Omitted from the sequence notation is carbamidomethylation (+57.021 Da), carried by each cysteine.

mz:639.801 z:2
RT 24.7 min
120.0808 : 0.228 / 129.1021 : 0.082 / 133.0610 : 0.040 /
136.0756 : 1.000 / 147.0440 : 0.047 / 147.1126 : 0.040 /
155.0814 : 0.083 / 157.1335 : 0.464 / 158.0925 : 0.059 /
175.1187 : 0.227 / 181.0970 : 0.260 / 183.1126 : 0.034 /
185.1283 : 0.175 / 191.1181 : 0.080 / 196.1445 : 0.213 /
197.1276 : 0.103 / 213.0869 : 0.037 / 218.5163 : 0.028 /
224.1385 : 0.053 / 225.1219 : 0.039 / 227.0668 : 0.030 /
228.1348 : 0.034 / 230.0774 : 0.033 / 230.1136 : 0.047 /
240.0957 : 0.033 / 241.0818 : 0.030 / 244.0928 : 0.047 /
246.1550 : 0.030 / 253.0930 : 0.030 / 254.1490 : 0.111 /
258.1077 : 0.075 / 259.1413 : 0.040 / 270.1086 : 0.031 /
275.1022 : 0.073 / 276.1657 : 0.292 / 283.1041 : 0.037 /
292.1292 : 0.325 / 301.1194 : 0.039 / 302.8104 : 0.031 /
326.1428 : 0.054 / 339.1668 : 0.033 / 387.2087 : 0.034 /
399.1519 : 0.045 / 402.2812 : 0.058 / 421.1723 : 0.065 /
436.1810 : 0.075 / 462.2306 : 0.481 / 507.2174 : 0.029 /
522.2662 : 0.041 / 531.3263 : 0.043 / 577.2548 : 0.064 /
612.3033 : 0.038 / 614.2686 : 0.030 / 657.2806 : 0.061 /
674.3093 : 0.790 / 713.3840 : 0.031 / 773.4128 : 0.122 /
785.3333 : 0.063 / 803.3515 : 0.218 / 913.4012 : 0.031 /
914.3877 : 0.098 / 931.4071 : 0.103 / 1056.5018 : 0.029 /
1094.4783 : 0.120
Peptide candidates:
1. AIYQEPDGETR - very high, 99%
PTMs: none
Molecular formula: C54H83N15O21
Intensity explained: 67%
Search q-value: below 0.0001
Source protein: Transcription antitermination protein RfaH (rfaH, B4EWD5)
Residues: 130-140
Explained peaks: 175.1187 (y1), 276.1657 (y2), 462.2306 (y4), 577.2548 (y5), 674.3093 (y6), 803.3515 (y7), 931.4071 (y8), 1094.4783 (y9), 185.1283 (b2), 158.0925 (y1-NH3), 259.1413 (y2-NH3), 657.2806 (y6-NH3), 785.3333 (y7-H2O), 913.4012 (y8-H2O), 914.3877 (y8-NH3), 157.1335 (a2), 213.0869 (int(PD)), 230.1136 (int(QE-CO)), 240.0957 (int(QE-H2O)), 258.1077 (int(QE)), 270.1086 (int(PDG)), 292.1292 (int(YQ)), 399.1519 (int(EPDG)), 421.1723 (int(YQE)), 136.0756 (imm Y)

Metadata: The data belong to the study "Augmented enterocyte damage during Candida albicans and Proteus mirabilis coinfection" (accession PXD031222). Species in the dataset: Candida albicans and Proteus mirabilis HI4320. Conditions of this sample: strain: HI4320; medium: KBM cell culture medium; treatment: none (unconditioned medium); time: 5 h. Protein cleavage by trypsin. Spectra from Q Exactive HF.